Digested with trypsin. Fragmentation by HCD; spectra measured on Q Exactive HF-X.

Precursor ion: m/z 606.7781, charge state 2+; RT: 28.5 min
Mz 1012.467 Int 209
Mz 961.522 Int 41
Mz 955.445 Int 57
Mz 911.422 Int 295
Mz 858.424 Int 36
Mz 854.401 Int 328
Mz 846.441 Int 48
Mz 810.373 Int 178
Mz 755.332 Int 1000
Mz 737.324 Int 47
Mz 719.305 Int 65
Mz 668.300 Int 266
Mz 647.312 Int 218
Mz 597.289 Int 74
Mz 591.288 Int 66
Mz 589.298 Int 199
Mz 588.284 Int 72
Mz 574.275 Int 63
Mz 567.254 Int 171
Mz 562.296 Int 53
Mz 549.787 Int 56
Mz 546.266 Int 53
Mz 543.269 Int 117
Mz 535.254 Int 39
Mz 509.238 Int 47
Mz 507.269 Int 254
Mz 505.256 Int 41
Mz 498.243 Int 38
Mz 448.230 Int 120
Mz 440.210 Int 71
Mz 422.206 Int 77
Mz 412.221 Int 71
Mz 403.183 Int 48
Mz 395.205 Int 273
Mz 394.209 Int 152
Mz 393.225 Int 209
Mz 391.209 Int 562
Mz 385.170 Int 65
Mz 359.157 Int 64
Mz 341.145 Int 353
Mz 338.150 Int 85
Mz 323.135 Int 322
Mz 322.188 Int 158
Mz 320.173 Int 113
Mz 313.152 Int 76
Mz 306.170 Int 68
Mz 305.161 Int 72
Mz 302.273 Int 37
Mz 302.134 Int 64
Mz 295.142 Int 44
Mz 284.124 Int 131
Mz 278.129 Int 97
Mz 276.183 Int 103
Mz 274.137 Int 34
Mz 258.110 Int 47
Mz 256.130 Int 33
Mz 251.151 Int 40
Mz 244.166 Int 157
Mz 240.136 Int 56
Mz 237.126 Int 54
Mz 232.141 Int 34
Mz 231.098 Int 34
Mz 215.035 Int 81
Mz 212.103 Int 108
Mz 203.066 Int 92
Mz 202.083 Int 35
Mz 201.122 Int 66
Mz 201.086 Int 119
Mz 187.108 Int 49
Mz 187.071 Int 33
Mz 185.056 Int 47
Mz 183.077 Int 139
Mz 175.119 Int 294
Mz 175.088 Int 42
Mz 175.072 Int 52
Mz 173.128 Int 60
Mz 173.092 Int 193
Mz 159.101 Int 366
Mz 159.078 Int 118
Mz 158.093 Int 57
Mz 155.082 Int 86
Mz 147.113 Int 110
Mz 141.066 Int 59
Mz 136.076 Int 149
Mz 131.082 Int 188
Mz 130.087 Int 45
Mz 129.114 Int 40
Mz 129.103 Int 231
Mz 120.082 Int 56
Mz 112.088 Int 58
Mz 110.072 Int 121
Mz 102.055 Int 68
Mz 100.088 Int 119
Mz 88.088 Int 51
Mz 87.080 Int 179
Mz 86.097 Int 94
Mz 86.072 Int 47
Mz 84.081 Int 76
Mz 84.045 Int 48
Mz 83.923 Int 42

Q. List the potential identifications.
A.
* EAGTVSTGDYGR	99%

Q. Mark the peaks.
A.
Imm-E-18 84.045
a1 102.055
Imm-R-17 112.088
Imm-R 129.114
Imm-Y 136.076
y1-17 158.093
a2 173.092
y1 175.119
b2-18 183.077
b2 201.086
y2 232.141
b3 258.110
b4-18 341.145
b4 359.157
y3 395.205
b5-18 440.210
y5 567.254
y6 668.300
y7-18 737.324
y7 755.332
y8 854.401
y9 955.445
y10 1012.467

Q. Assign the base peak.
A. Ion: y7. m/z: 755.332. Corresponds to the last 7 residues (STGDYGR), charge 1+.